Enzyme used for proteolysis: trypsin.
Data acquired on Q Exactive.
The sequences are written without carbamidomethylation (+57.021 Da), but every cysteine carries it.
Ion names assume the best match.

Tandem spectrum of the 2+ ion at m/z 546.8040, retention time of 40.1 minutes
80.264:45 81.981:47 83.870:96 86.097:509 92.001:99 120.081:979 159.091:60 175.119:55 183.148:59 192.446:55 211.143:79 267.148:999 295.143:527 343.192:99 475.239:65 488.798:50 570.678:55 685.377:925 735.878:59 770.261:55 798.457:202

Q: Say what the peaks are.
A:
y1 175.119
y3 475.239
y5 685.377
y5²⁺ 343.192
y6 798.457
b2 295.143
a2 267.148
LP-CO internal 183.148
LP internal 211.143
Imm-L/I 86.097
Imm-F 120.081
Imm-W 159.091

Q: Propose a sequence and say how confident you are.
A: FFLPLWNR
Conf.: confident

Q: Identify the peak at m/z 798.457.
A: The annotation at m/z 798.457 is y6, which stands for the last 6 residues (LPLWNR), charge 1+.